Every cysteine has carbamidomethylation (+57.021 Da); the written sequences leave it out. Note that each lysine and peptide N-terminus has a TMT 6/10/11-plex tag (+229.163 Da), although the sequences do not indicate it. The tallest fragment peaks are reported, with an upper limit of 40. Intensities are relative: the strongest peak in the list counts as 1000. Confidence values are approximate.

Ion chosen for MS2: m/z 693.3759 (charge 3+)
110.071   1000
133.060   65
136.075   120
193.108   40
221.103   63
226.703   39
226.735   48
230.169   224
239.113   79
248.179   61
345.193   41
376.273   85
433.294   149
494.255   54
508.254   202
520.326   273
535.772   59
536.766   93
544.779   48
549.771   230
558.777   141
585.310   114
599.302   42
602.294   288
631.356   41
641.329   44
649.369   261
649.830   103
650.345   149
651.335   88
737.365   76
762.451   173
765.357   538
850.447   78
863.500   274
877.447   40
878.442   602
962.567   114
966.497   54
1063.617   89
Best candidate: DAGEYLHTVTLESGK
P(correct): 99%
Modified residues: only the fixed ones; Chemical formula: C86[13C]8H150N20[15N]2O30; Precursor error: -1.9 ppm; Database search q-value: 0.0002; Observed mass: 2077.106 Da
Fragment annotation: 110.071 imm. H; 878.442 b6; 765.357 b5; 602.294 b4; 863.500 y6; 520.326 y3; 649.369 y4; 549.771 b8-18^2+; 230.169 whole tag; 508.254 b7^2+; 762.451 y5; 433.294 y2; 558.777 b8^2+; 136.075 imm. Y; 962.567 y7; 649.830 b10-18^2+; 1063.617 y8; 376.273 y1; 239.113 int. HT; 850.447 a6; 737.365 a5; 221.103 int. HT-18; 599.302 b9-18^2+; 631.356 y4-18; 345.193 b1

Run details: Sample source (organism): Arabidopsis thaliana. The peptides come from proteins digested with trypsin. Acquired on Q Exactive with HCD.